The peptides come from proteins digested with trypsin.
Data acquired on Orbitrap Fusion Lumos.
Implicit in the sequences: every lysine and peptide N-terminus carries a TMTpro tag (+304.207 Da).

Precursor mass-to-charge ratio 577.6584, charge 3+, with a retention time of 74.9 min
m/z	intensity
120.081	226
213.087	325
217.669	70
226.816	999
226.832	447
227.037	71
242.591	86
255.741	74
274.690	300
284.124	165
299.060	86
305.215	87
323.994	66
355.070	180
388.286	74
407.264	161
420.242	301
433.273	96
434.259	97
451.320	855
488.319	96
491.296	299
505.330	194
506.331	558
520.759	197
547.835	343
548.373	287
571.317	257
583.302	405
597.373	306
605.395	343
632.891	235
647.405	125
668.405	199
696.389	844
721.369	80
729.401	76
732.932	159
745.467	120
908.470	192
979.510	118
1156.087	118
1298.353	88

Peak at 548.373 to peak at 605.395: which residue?
Observed difference: 57.022. Matching residue: glycine (G). Residue mass: 57.021.

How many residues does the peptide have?
Peptide length = 10 residues.

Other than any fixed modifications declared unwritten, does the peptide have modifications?
No, none to report.

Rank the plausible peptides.
DYLPDAFGPK
ID confidence: secure, 99%

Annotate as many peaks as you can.
451.320 y1 | 696.389 b3 | 583.302 b2 | 605.395 y3 | 420.242 b1 | 274.690 y2 2+ | 548.373 y2 | 120.081 imm(F) | 908.470 b5 | 284.124 int(PDA) | 979.510 b6 | 305.215 tag ion

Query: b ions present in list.
b1, b2, b3, b5 and b6.

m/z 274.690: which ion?
The peak at m/z 274.690 comes from y2 2+, that is, the last 2 residues (PK), charge 2+.

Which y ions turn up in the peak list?
y1, y2 and y3.